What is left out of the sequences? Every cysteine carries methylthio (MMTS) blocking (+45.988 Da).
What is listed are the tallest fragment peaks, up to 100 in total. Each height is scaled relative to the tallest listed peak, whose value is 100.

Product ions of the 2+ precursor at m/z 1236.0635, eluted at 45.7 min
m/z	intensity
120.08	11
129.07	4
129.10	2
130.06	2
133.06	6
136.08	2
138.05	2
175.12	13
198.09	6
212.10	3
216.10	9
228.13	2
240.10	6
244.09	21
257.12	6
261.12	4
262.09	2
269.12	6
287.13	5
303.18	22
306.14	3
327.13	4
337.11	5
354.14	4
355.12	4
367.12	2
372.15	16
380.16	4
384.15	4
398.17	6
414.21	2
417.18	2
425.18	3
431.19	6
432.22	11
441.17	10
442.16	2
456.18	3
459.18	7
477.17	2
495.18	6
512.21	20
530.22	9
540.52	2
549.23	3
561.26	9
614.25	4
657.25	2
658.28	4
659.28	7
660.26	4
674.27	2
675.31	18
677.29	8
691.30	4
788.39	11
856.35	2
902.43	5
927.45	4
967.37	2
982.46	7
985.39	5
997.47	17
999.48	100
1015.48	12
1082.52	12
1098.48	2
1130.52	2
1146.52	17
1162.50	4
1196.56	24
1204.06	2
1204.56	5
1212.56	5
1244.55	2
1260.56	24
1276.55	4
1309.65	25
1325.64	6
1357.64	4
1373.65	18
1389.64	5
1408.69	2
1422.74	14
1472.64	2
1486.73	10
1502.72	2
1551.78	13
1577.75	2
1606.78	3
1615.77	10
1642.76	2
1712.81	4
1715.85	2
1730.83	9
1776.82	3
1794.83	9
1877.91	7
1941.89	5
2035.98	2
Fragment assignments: 120.08 is imm(F), 136.08 is imm(Y), 175.12 is y1, 212.10 is int PN, 216.10 is a2, 228.13 is int LN, 244.09 is b2, 257.12 is int QQ, 269.12 is int QSA-H2O, 287.13 is int QSA, 303.18 is y2, 306.14 is int SAF, 354.14 is b3-H2O, 355.12 is b3-NH3, 372.15 is b3, 414.21 is y3-H2O, 431.19 is a4, 432.22 is y3, 441.17 is b4-H2O, 442.16 is b4-NH3, 459.18 is b4, 512.21 is b5-H2O, 530.22 is b5, 561.26 is y4, 658.28 is y5-NH3, 659.28 is b6-H2O, 660.26 is b6-NH3, 675.31 is y5, 677.29 is b6, 788.39 is y6, 902.43 is y7, 982.46 is y8-NH3, 999.48 is y8, 1162.50 is y9, 1276.55 is y10, 1389.64 is y11, 1472.64 is b12, 1502.72 is y12, 1776.82 is y14-H2O, 1794.83 is y14, 1941.89 is y15
Possible identities:
#1 DQQSAFYEILNM[+31.9898]PNLNEEQR (high, 90%)
PTMs: dioxidation on M12; Formula: C104H159N29O39S; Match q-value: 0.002; Taxon: Staphylococcus aureus; Stretches of unproven order: D1-Q2, Y7-E8

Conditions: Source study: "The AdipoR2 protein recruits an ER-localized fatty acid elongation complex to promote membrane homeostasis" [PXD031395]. The study's record names Caenorhabditis elegans and Homo sapiens. Digestion enzyme: trypsin. Fragment ions were generated by HCD.